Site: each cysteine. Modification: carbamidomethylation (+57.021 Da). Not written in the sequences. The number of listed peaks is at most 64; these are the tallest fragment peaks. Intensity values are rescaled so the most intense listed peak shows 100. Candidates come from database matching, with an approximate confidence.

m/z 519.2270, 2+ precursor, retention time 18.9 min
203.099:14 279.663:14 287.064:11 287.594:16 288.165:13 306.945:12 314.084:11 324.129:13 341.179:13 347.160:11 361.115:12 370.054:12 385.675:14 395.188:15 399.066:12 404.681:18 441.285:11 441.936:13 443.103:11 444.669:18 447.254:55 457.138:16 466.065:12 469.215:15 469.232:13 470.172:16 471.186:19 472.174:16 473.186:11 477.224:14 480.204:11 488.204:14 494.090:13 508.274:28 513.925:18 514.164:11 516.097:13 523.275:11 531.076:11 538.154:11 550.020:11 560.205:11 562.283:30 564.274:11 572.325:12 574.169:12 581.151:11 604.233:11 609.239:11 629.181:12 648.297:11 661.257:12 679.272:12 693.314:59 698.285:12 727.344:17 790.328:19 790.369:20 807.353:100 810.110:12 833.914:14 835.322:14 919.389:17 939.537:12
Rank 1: TENMDKDGK (prob. 95%)
Elemental formula: C40H68N12O18S | Error: -9.7 ppm | Matched intensity: 31% | Backbone bonds with an ion: 4 of 8 | Observed mass: 1036.439 Da | Cleavage: one end was not made by the enzyme | Residues the ladder does not order: T1-E2, K6-K9
Assignments:
203.099 14 a2+
279.663 14 unassigned
287.064 11 unassigned
287.594 16 unassigned
288.165 13 unassigned
306.945 12 unassigned
314.084 11 unassigned
324.129 13 unassigned
341.179 13 unassigned
347.160 11 y6++
361.115 12 int(NMD)
370.054 12 unassigned
385.675 14 unassigned
395.188 15 unassigned
399.066 12 unassigned
404.681 18 unassigned
441.285 11 unassigned
441.936 13 unassigned
443.103 11 unassigned
444.669 18 unassigned
447.254 55 y4+
457.138 16 unassigned
466.065 12 unassigned
469.215 15 unassigned
469.232 13 unassigned
470.172 16 unassigned
471.186 19 unassigned
472.174 16 unassigned
473.186 11 unassigned
477.224 14 unassigned
480.204 11 unassigned
488.204 14 unassigned
494.090 13 unassigned
508.274 28 unassigned
513.925 18 unassigned
514.164 11 unassigned
516.097 13 unassigned
523.275 11 unassigned
531.076 11 unassigned
538.154 11 unassigned
550.020 11 unassigned
560.205 11 unassigned
562.283 30 y5+
564.274 11 unassigned
572.325 12 unassigned
574.169 12 b5-NH3+
581.151 11 unassigned
604.233 11 unassigned
609.239 11 unassigned
629.181 12 unassigned
648.297 11 unassigned
661.257 12 unassigned
679.272 12 unassigned
693.314 59 y6+
698.285 12 unassigned
727.344 17 unassigned
790.328 19 y7-NH3+
790.369 20 unassigned
807.353 100 y7+
810.110 12 unassigned
833.914 14 unassigned
835.322 14 unassigned
919.389 17 y8-NH3+
939.537 12 unassigned

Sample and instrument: Digestion: trypsin. The mass spectrometer used for acquisition was timsTOF Pro.